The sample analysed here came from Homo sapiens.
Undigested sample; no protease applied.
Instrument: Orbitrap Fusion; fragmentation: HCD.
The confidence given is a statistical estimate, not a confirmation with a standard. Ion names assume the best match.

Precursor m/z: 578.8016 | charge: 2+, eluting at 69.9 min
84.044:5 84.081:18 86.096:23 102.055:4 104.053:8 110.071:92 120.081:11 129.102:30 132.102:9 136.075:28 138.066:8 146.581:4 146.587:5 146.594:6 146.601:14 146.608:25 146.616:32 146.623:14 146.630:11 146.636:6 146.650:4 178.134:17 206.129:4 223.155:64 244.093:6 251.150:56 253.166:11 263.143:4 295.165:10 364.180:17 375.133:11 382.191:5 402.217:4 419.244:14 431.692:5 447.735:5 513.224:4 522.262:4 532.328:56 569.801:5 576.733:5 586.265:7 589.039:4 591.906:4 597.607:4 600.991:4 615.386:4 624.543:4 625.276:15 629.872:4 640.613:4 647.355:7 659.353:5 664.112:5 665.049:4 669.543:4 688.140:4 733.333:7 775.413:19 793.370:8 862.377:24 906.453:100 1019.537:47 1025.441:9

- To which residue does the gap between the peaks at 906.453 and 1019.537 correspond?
  Gap: 113.084 | Match: leucine or isoleucine (L/I) | Residue mass: 113.084

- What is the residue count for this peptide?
  9 residues long.

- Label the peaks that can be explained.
  132.102 -> y1 +L, 263.143 -> y2 +M, 419.244 -> y3 +R, 532.328 -> y4 +L, 647.355 -> y5 +D, 775.413 -> y6 +Q, 906.453 -> y7 +M, 1019.537 -> y8 +L, 251.150 -> b2 +HL, 382.191 -> b3 +M, 625.276 -> b5 +QD, 447.735 -> b7^2 +LR, 402.217 -> y3-NH3, 364.180 -> b3-H2O, 223.155 -> a2, 569.801 -> precursor-H2O^2, 244.093 -> int QD, 375.133 -> int MQD, 84.044 -> immonium Q-NH3, 86.096 -> immonium L/I, 104.053 -> immonium M, 110.071 -> immonium H

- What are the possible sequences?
  HLMQDLRML [99%]
Likely also present: HLTSM[+15.9949]FEYL/2 at m/z 578.77, with 295.165 -> y2, 586.265 -> b5, 733.333 -> b6, 862.377 -> b7, 1025.441 -> b8